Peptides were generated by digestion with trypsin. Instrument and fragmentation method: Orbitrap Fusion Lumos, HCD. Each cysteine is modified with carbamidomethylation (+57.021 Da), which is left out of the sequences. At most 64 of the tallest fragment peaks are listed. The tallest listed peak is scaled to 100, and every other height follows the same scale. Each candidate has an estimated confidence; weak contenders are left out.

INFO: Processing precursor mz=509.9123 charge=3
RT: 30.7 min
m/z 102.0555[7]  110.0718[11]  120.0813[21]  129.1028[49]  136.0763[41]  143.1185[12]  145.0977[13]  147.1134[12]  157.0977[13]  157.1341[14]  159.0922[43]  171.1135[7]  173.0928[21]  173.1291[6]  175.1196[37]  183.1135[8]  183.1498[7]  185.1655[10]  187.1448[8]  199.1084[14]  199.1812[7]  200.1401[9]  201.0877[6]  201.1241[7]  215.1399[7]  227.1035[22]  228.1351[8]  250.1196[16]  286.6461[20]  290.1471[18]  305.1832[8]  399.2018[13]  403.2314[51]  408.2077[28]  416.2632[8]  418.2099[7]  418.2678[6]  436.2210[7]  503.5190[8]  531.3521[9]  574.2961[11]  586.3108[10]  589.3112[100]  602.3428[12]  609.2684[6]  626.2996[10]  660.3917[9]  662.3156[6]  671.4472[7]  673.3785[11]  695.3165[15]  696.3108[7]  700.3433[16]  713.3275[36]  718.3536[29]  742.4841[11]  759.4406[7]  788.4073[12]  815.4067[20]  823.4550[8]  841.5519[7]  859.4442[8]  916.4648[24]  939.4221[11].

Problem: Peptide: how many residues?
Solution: Residue count: 12.

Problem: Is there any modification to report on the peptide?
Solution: The answer is no.

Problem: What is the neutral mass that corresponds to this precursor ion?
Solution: The neutral mass is 1526.715 Da, from (m/z − 1.00728) × 3.

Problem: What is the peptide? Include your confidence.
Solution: NYKGYSPEWIDR (prob. 0.99)

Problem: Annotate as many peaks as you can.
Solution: 102.0555 (immonium E), 136.0763 (immonium Y), 159.0922 (immonium W), 175.1196 (y(1)), 199.1084 (PE-CO internal), 227.1035 (PE internal), 250.1196 (a(2)), 286.6461 (y(4)-NH3^2), 290.1471 (y(2)), 399.2018 (y(6)-H2O^2), 403.2314 (y(3)), 408.2077 (y(6)^2), 436.2210 (KGYS internal), 589.3112 (y(4)), 609.2684 (b(5)-NH3), 626.2996 (b(5)), 695.3165 (b(6)-H2O), 700.3433 (y(5)-H2O), 713.3275 (b(6)), 718.3536 (y(5)), 815.4067 (y(6)), 939.4221 (b(8))